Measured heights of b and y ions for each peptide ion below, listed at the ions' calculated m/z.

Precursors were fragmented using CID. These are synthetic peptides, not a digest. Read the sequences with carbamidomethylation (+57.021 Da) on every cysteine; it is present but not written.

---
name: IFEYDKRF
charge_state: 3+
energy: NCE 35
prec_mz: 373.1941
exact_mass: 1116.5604
mz_array: [502.745, 429.211, 364.690, 261.160, 166.086, 225.645, 450.282]
intensity_array: [100, 20, 6, 3, 2, 2, 1]
assignment: ["y7^2", "y6^2", "y5^2", "b2", "y1", "y3^2", "y3"]

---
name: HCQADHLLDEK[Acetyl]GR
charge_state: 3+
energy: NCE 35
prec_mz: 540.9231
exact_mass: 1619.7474
mz_array: [759.400, 375.143, 431.685, 646.315, 531.289, 742.352, 488.227, 749.278, 612.219, 872.484, 402.246, 505.275, 662.336, 610.262, 298.097, 436.745, 695.314, 545.740, 175.119, 232.140, 426.155, 497.193, 598.307, 723.825, 323.661, 562.788, 862.362, 249.100, 266.148]
intensity_array: [100, 80, 75, 72, 57, 49, 33, 33, 31, 19, 14, 14, 13, 9, 8, 8, 8, 5, 3, 3, 3, 3, 3, 3, 2, 2, 2, 1, 1]
assignment: ["y6", "b6^2", "b7^2", "y5", "y4", "y12^2", "b8^2", "b6", "b5", "y7", "y3", "y8^2", "y11^2", "b10^2", "b2", "y7^2", "b11^2", "b9^2", "y1", "y2", "b3", "b4", "y10^2", "b12^2", "y5^2", "y9^2", "b7", "b4^2", "y4^2"]

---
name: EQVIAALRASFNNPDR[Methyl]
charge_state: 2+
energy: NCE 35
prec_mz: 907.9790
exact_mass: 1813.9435
mz_array: [1626.823, 843.458, 934.438, 1414.744, 863.401, 1186.658, 881.520, 1300.701, 776.369, 612.335, 1039.589, 401.214, 952.557, 357.177, 629.300, 779.428, 1203.623, 515.257, 593.833, 637.834, 673.352, 729.894, 813.915, 541.298, 602.315, 725.419, 441.264, 545.773, 1511.797]
intensity_array: [100, 62, 25, 23, 16, 14, 13, 10, 8, 6, 6, 5, 5, 4, 4, 4, 4, 3, 3, 3, 3, 3, 3, 2, 2, 2, 1, 1, 1]
assignment: ["b15", "y15^2", "y8", "b13", "y7", "b11", "b8", "b12", "y6", "b6", "b10", "y3", "b9", "b3", "y5", "y14^2", "y10", "y4", "b11^2", "y11^2", "y12^2", "y13^2", "b15^2", "b5", "y10^2", "b7", "b8^2", "y9^2", "b14"]

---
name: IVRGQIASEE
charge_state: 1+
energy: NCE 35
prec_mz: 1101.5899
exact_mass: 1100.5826
mz_array: [954.537, 825.494, 738.462, 369.261, 667.425, 889.437, 426.282, 554.341, 988.506, 548.256, 676.315, 733.336]
intensity_array: [100, 11, 10, 7, 7, 7, 4, 4, 4, 2, 2, 1]
assignment: ["b9", "b8", "b7", "b3", "b6", "y8", "b4", "b5", "y9", "y5", "y6", "y7"]

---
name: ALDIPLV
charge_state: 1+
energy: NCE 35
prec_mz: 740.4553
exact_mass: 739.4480
mz_array: [328.223, 623.376, 413.239, 300.155, 510.292, 441.307, 231.170, 556.334]
intensity_array: [100, 20, 15, 11, 6, 3, 2, 2]
assignment: ["y3", "b6", "b4", "b3", "b5", "y4", "y2", "y5"]

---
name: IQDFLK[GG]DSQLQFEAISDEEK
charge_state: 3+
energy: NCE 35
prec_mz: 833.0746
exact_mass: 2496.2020
mz_array: [1128.537, 607.257, 1067.489, 791.378, 920.421, 940.947, 720.341, 997.489, 715.867, 789.402, 617.329, 945.983, 859.467, 1195.548, 520.225, 1189.585, 1071.023, 504.245, 357.177, 974.494, 651.838, 989.499, 1047.013, 1061.526, 762.365, 819.878, 889.441, 1302.669, 654.820, 1308.632, 595.296, 718.849, 853.923, 1176.056, 1192.566, 242.150, 598.278, 276.155, 405.198, 1111.534, 534.248, 1430.727, 487.751, 531.267, 1523.722]
intensity_array: [100, 52, 46, 36, 33, 32, 30, 22, 20, 16, 15, 15, 14, 14, 13, 12, 11, 10, 9, 9, 8, 8, 8, 8, 7, 7, 7, 7, 6, 6, 5, 5, 5, 5, 5, 4, 4, 3, 3, 3, 2, 2, 1, 1, 1]
assignment: ["y18^2", "y5", "y9", "y7", "y8", "y15^2", "y6", "y16^2", "b11^2", "b12^2", "b5", "b15^2", "b6", "y10", "y4", "b9", "y17^2", "b4", "b3", "b7", "b10^2", "b16^2", "b17^2", "b8", "y13^2", "y14^2", "b14^2", "b10", "y11^2", "y11", "b9^2", "y12^2", "b13^2", "b19^2", "y19^2", "b2", "y10^2", "y2", "y3", "b18^2", "y9^2", "b11", "b7^2", "b8^2", "y13"]

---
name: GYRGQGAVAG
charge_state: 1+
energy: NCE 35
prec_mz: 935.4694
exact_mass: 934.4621
mz_array: [860.437, 878.448, 789.400, 377.193, 715.385, 690.332, 434.215, 562.273, 619.295, 559.283, 317.182, 374.203]
intensity_array: [100, 34, 33, 28, 25, 14, 13, 13, 11, 9, 1, 1]
assignment: ["b9", "y9", "b8", "b3", "y8", "b7", "b4", "b5", "b6", "y7", "y4", "y5"]

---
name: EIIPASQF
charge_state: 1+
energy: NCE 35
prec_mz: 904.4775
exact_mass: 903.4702
mz_array: [549.267, 739.398, 662.351, 611.340, 381.177, 524.308, 294.145]
intensity_array: [100, 28, 13, 5, 2, 2, 1]
assignment: ["y5", "b7", "y6", "b6", "y3", "b5", "y2"]